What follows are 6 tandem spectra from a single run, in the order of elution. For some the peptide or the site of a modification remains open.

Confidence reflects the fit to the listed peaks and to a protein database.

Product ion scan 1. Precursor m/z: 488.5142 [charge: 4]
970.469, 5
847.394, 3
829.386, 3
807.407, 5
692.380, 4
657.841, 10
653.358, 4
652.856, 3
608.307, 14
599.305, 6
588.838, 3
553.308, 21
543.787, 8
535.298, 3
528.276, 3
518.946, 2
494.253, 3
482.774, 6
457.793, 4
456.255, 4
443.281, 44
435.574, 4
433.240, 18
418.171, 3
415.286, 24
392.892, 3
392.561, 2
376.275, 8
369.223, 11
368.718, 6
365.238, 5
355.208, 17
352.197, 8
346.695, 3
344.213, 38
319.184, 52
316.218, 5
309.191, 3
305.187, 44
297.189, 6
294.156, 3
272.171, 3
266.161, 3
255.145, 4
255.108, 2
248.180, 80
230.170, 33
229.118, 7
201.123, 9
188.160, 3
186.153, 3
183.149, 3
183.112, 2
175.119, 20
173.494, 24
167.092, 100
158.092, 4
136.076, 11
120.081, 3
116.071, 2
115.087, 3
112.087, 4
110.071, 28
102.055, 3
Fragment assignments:
175.119 y1
272.171 y2
369.223 y3
456.255 y4
553.308 y5
355.208 y6²⁺
494.253 y8²⁺
543.787 y9²⁺
608.307 y10²⁺
657.841 y11²⁺
344.213 b1
443.281 b2
319.184 b3²⁺
368.718 b4²⁺
433.240 b5²⁺
482.774 b6²⁺
528.276 b11³⁺
158.092 y1-NH3
255.145 y2-NH3
352.197 y3-NH3
535.298 y5-H2O
692.380 y6-NH3
346.695 y6-NH3²⁺
807.407 y7-NH3
970.469 y8-NH3
599.305 y10-H2O²⁺
316.218 a1
415.286 a2
201.123 internal-VE-CO
229.118 internal-VE
266.161 internal-VH[+57.0215]-CO
294.156 internal-VH[+57.0215]
102.055 imm E
110.071 imm H
112.087 imm R-NH3
136.076 imm Y
230.170 cleaved tag
Plausible peptides: {"[+229.1629]-NVH[+57.0215]VEVYDRPSPPR": 0.90}

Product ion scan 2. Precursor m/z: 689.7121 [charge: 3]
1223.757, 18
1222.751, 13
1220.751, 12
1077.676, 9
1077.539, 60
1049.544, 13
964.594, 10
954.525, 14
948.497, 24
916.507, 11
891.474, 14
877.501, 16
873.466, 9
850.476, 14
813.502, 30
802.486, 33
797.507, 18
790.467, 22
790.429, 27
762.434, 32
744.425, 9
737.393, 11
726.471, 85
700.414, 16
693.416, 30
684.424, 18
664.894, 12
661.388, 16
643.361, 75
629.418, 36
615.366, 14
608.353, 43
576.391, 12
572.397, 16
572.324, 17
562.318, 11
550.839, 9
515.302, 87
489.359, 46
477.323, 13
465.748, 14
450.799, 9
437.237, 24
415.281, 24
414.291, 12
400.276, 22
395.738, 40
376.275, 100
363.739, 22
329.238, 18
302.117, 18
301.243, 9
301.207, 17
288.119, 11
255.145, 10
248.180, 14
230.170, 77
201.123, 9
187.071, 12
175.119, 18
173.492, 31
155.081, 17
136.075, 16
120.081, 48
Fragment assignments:
376.275 y1
489.359 y2
693.416 y4
790.467 y5
395.738 y5²⁺
877.501 y6
329.238 b1
400.276 b2
515.302 b3
572.324 b4
643.361 b5
790.429 b6
891.474 b7
948.497 b8
1077.539 b9
572.397 y3-CH4SO
629.418 y4-CH4SO
726.471 y5-CH4SO
363.739 y5-CH4SO²⁺
813.502 y6-CH4SO
873.466 b7-H2O
301.243 a1
615.366 a5
762.434 a6
1049.544 a9
155.081 internal-PG
187.071 internal-AN[+0.9840]
201.123 internal-IS
288.119 internal-TGE
302.117 internal-PGM[+15.9949]
120.081 imm F
230.170 cleaved tag
Plausible peptides: {"[+229.1629]-VAN[+0.9840]GAFTGEISPGM[+15.9949]IK[+229.1629]": 0.85, "[+229.1629]-VAN[+0.9840]GAFTGEISP[+15.9949]GMIK[+229.1629]": 0.15}

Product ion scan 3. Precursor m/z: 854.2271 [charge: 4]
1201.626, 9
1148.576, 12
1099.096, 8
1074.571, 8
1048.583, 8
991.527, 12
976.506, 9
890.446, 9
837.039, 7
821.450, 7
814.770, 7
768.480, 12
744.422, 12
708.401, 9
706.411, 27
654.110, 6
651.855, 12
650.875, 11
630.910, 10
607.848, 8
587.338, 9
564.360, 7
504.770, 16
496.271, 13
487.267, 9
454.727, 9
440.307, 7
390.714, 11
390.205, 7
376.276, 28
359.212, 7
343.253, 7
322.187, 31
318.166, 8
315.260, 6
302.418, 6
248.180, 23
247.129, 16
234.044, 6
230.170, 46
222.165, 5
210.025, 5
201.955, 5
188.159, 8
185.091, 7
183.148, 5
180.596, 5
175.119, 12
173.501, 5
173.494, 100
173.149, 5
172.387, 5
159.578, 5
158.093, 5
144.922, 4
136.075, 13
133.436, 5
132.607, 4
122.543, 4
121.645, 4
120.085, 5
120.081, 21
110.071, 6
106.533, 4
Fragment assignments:
376.276 y1
564.360 y3
359.212 b1
496.271 b2
706.411 b4
991.527 b7
487.267 b7-H2O²⁺
650.875 b10-H2O²⁺
110.071 imm H
136.075 imm Y
230.170 cleaved tag
Plausible peptides: {"[+229.1629]-EHPIPSTIITIAEEYDDK[+229.1629]QPLTSK[+229.1629] isolated at M+1": 0.75}

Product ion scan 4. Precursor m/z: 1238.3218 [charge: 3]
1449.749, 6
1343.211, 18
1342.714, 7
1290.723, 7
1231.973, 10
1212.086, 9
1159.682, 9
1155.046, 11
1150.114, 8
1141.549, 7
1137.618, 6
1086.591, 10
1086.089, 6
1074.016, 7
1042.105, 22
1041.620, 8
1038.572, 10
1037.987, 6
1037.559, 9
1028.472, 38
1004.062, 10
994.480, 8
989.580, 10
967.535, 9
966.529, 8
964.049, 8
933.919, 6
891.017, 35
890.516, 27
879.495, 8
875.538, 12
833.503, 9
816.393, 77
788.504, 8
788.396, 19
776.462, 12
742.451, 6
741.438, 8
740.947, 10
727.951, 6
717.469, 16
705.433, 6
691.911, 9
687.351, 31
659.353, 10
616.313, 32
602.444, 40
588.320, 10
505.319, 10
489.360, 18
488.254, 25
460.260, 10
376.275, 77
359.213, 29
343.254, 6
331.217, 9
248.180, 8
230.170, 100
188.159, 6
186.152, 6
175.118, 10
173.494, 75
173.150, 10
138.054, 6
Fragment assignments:
376.275 y1
489.360 y2
602.444 y3
717.469 y4
359.213 b1
488.254 b2
616.313 b3
687.351 b4
816.393 b5
1028.472 b7
331.217 a1
460.260 a2
588.320 a3
659.353 a4
788.396 a5
1231.973 precursor-H2O³⁺
230.170 cleaved tag
Plausible peptides: {"[+229.1629]-EEQAEPDGTEVADK[+229.1629]TAYLMGLNSSDLLK[+229.1629] isolated at M+1": 0.80, "[+229.1629]-EEQAEPDGTEVADK[+229.1629]TAYLMGLN[+0.9840]SSDLLK[+229.1629]": 0.05}

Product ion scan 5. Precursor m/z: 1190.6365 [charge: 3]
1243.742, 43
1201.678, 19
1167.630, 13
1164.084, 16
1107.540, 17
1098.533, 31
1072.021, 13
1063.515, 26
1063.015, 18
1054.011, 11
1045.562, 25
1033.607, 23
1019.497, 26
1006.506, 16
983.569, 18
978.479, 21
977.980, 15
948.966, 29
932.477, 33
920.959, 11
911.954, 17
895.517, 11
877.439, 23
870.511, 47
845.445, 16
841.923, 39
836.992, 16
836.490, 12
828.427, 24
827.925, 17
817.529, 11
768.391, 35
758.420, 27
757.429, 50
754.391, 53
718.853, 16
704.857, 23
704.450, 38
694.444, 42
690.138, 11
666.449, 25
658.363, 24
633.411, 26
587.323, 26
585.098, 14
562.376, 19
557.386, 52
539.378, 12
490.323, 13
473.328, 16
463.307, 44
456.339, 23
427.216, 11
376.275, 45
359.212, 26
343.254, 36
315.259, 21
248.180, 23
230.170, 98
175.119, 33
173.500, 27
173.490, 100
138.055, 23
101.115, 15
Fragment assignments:
376.275 y1
463.307 y2
562.376 y3
633.411 y4
704.450 y5
817.529 y6
1033.607 y8
1243.742 y10
359.212 b1
587.323 b3
658.363 b4
757.429 b5
870.511 b6
718.853 b10²⁺
768.391 b11²⁺
841.923 b12²⁺
877.439 b13²⁺
920.959 b14²⁺
977.980 b15²⁺
1072.021 b17²⁺
1107.540 b18²⁺
1164.084 b19²⁺
911.954 b14-H2O²⁺
1019.497 b16-H2O²⁺
1063.015 b17-H2O²⁺
1063.515 b17-NH3²⁺
1098.533 b18-H2O²⁺
427.216 internal-PISE
230.170 cleaved tag
978.479 b15²⁺ isotope
Plausible peptides: {"[+229.1629]-EVEAVIPDH[+57.0215]C[+57.0215]VFASNTSALPISEIAAVSK[+229.1629]": 0.75}

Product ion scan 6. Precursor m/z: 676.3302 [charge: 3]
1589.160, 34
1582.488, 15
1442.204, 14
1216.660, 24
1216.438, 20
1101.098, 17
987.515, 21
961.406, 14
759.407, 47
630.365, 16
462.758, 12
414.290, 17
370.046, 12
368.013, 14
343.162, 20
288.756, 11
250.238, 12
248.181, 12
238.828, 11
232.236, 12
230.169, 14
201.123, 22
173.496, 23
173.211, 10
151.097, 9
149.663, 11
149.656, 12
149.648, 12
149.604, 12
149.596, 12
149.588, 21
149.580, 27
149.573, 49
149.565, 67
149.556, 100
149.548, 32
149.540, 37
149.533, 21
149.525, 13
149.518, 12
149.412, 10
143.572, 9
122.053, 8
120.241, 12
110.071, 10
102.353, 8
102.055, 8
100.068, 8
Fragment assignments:
630.365 y5
759.407 y6
102.055 imm E
230.169 cleaved tag
Plausible peptides: {"[+229.1629]-GEC[+57.0215]GNSTLM[+15.9949]AEVENLR isolated at M+2": 0.40}

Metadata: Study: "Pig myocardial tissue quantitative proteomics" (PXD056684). Species: Sus scrofa domesticus. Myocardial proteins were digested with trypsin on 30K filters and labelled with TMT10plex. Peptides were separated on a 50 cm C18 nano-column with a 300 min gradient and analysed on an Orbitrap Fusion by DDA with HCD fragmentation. Digestion of the proteins employed trypsin. Run on Orbitrap Fusion, fragmented with HCD.